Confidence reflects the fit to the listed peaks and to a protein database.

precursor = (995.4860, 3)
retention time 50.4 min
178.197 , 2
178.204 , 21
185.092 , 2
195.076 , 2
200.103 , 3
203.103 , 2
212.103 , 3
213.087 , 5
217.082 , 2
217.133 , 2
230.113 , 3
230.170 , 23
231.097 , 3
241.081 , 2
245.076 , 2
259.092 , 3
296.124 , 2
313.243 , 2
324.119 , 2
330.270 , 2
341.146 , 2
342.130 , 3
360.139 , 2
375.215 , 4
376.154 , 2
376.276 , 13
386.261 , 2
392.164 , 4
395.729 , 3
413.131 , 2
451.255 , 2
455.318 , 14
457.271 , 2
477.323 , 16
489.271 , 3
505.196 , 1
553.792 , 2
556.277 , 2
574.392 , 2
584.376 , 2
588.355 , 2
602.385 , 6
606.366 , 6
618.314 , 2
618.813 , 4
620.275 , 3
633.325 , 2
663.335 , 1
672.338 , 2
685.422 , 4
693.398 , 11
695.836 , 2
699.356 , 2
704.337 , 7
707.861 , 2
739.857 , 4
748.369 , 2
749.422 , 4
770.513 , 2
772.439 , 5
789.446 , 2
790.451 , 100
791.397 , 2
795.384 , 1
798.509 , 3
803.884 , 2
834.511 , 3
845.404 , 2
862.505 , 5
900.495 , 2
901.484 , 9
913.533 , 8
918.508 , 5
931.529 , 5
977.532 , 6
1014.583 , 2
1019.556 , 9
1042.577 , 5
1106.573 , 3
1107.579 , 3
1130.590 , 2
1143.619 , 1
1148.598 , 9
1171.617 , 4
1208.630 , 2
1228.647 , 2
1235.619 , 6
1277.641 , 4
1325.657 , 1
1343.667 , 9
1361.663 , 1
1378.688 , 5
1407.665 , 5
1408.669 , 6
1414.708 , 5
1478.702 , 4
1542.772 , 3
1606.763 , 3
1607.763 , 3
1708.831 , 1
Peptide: K[+229.1629]PFM[+15.9949]LDEEGDAQTEETQPSETK[+229.1629] [almost certain]
Modified residues: a TMT 6/10/11-plex tag on K1, oxidation on M4 and a TMT 6/10/11-plex tag on K22 | Molecular formula: C121[13C]8H204N28[15N]2O48S | Calculated monoisotopic mass: 2983.4374 Da | Precursor mass error: -0.4 ppm | Cleavages seen: 19 of 21 | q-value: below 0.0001 | Source protein: Eukaryotic translation initiation factor 2 subunit 2 (Eif2s2, Q99L45) | Precursor neutral mass: 2983.436 Da | Stretches of unproven order: K1-P2, G9-D10
Fragment matches:
185.092: internal PS
200.103: internal AQ
203.103: internal TE-CO
212.103: internal QT-H2O
213.087: internal TE-H2O
217.082: internal SE
230.113: internal QT
230.170: intact tag
231.097: internal TE
241.081: internal EE-H2O
245.076: internal DE
259.092: internal EE
330.270: a1
342.130: internal TEE-H2O
360.139: internal TEE
375.215: b4++
376.154: internal M[+15.9949]LD
376.276: y1
392.164: internal PFM[+15.9949]
395.729: y5++
455.318: b2
477.323: y2
489.271: b6++
505.196: internal M[+15.9949]LDE
553.792: b7++
574.392: a3
584.376: b3-H2O
588.355: y3-H2O
602.385: b3
606.366: y3
618.314: b8++
620.275: internal PFM[+15.9949]LD
685.422: b4-CH4SO
693.398: y4
704.337: b10++
739.857: b11++
749.422: b4
772.439: y5-H2O
790.451: y5
798.509: b5-CH4SO
803.884: b12++
834.511: a5
845.404: b13-H2O++
862.505: b5
900.495: y6-H2O
901.484: y6-NH3
913.533: b6-CH4SO
918.508: y6
977.532: b6
1019.556: y7
1042.577: b7-CH4SO
1106.573: b7
1107.579: b7 M+1
1130.590: y8-H2O
1148.598: y8
1171.617: b8-CH4SO
1228.647: b9-CH4SO
1235.619: b8
1277.641: y9
1343.667: b10-CH4SO
1361.663: y10-NH3
1378.688: y10
1407.665: b10
1408.669: b10 M+1
1414.708: b11-CH4SO
1478.702: b11
1542.772: b12-CH4SO
1606.763: b12
1607.763: b12 M+1

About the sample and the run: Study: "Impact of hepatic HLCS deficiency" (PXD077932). Organism of origin: Mus musculus. Recorded for this sample: run type: fraction series; material: liver; genotype: Hlcs floxed; time: 24 h fasted; tmt mix: eGFP-injected control and iCre-injected Hlcs liver knockout; fraction: 21. The digest was prepared with trypsin. Peptides were fragmented with HCD and the spectra were recorded on Orbitrap Fusion Lumos.